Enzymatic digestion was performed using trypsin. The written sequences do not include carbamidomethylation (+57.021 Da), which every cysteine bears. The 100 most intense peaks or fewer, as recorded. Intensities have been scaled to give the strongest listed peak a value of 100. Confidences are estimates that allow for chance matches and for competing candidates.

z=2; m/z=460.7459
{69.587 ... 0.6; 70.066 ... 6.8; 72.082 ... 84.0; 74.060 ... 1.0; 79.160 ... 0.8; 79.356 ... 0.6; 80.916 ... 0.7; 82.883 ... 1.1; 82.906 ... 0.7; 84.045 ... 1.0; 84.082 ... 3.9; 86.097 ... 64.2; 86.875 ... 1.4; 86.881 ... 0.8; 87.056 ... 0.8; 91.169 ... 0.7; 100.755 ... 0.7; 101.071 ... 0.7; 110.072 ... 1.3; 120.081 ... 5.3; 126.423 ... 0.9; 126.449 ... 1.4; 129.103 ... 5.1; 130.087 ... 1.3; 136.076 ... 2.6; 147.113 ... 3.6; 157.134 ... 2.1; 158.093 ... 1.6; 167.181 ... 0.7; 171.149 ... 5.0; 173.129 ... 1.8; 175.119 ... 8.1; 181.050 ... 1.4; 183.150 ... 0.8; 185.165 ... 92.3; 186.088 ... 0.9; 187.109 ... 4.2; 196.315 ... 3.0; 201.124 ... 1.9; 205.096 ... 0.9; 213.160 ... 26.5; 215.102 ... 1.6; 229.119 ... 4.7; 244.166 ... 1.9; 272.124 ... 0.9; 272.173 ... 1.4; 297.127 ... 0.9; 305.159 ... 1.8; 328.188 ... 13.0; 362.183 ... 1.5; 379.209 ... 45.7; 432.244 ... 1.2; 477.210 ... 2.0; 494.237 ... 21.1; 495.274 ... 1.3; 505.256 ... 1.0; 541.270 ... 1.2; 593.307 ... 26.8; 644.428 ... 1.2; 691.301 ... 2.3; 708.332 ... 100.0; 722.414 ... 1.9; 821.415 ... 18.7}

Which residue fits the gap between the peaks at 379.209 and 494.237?
For a gap of 115.028, the match is aspartate (D), with residue mass 115.027.

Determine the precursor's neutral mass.
Mass (neutral) 919.477 Da, computed as (m/z − 1.00728) × 2.

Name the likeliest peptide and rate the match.
#1 VLDVDGFR [very strong]

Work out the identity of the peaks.
y6 (708.33), a2 (185.17), imm V (72.08), imm L/I (86.10), y3 (379.21), y5 (593.31), b2 (213.16), y4 (494.24), y7 (821.42), b3 (328.19), y1 (175.12), imm F (120.08), internal-LD (229.12), internal-DV-CO (187.11), y6-NH3 (691.30), y4-NH3 (477.21), internal-LD-CO (201.12), y2-NH3 (305.16), internal-DV (215.10), y1-NH3 (158.09), y3-NH3 (362.18), internal-VDG (272.12), internal-GF (205.10)